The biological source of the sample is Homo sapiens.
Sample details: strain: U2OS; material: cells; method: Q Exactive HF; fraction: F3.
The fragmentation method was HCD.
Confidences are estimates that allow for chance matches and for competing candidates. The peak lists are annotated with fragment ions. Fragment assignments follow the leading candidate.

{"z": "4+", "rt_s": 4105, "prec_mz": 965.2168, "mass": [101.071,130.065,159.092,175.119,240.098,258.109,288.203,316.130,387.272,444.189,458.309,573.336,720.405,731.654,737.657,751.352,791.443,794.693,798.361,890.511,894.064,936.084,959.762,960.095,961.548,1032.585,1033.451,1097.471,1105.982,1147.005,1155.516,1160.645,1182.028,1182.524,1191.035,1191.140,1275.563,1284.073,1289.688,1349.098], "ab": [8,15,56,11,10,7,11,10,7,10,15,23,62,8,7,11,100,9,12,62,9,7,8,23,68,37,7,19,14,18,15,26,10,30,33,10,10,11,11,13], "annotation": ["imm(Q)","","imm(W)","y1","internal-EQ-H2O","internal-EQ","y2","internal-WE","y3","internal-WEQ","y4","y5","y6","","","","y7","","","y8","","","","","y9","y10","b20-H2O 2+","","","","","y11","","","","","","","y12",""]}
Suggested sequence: [Acetyl]-SSEKTPKADQDGRGDPGEGEEVAWEQAAVAFDAVLR
Estimated confidence: 0.90
Next best: nothing close
Mods: acetylation on the N-terminus
Formula: C164H253N47O61
Intensity explained: 65%
Cleavages seen: 12 of 35
Source protein: Jerky protein homolog (JRK, O75564)
Protein's organism: Homo sapiens
Observed mass: 3856.838 Da